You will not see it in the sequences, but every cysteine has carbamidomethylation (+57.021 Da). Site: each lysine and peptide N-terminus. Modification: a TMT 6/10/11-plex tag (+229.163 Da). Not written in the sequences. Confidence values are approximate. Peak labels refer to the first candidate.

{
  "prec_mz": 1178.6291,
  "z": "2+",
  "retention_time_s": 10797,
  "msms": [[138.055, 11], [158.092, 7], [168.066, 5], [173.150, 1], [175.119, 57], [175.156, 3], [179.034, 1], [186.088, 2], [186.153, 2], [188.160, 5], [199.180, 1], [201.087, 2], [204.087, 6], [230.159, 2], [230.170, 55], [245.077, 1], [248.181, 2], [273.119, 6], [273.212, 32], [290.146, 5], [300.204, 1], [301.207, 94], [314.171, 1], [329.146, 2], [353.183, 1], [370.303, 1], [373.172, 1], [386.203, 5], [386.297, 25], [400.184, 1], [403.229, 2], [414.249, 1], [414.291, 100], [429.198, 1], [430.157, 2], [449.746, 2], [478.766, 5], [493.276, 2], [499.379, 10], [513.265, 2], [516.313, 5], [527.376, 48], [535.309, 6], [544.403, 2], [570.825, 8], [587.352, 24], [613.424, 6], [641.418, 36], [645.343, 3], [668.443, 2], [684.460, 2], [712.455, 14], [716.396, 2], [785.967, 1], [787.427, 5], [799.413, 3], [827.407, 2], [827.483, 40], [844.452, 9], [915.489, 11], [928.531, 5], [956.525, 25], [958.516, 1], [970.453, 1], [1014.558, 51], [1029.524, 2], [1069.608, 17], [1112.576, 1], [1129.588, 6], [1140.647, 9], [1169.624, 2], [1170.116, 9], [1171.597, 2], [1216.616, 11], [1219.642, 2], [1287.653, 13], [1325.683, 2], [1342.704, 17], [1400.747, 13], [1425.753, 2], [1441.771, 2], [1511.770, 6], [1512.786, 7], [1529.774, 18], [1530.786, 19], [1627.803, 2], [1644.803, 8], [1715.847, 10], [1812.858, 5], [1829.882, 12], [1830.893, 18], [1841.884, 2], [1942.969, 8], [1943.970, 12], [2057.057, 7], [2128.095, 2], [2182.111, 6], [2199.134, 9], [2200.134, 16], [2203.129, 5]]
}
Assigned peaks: y1 = 175.119, y2 = 290.146, y3 = 403.229, y4 = 516.313, y5 = 587.352, y6 = 716.396, y7 = 787.427, y8 = 844.452, y9 = 915.489, y10 = 1014.558, y11 = 1129.588, y12 = 1216.616, y13 = 1287.653, y14 = 1400.747, y15 = 1529.774, y16 = 1644.803, y17 = 1715.847, y18 = 1829.882, y19 = 1942.969, b1 = 301.207, b2 = 414.291, b3 = 527.376, b4 = 641.418, b5 = 712.455, b6 = 827.483, b7 = 956.525, b8 = 1069.608, b9 = 1140.647, b11 = 1342.704, b12 = 1441.771, y1-NH3 = 158.092, y2-NH3 = 273.119, y3-NH3 = 386.203, y15-H2O = 1511.770, y18-NH3 = 1812.858, b11-NH3 = 1325.683, a1 = 273.212, a2 = 386.297, a3 = 499.379, a4 = 613.424, a5 = 684.460, a7 = 928.531, p-H2O++ = 1169.624, p-NH3++ = 1170.116, internal-NA = 186.088, internal-AE = 201.087, internal-DE = 245.077, internal-ELA = 314.171, internal-AGAE = 329.146, internal-ASDV = 373.172, internal-ADEL = 429.198, internal-NADE = 430.157, tag ion = 230.170, y15-H2O iso1 = 1512.786, y15 iso1 = 1530.786, y18 iso1 = 1830.893, y19 iso1 = 1943.970
Peptide call: ALINADELASDVAGAEALLDR (confidence 0.99)
Modifications: only the fixed ones
Theoretical neutral mass: 2355.2485 Da
Error: -2.0 ppm
Backbone bonds with an ion: 20 of 20
Source protein: Spectrin alpha chain, non-erythrocytic 1 (SPTAN1, Q13813)
Residues: 382-402
Organism: Homo sapiens
Precursor neutral mass: 2355.244 Da

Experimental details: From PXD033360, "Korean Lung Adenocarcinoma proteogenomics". The sample derives from Homo sapiens. Sample details: material: lung tissue; clinical group: never-smoker lung adenocarcinoma without EGFR or ALK alteration; extract: tryptic peptides, high-pH reversed-phase fraction, global proteome; fraction: 4. The sample was digested using trypsin. Acquisition: HCD on Q Exactive.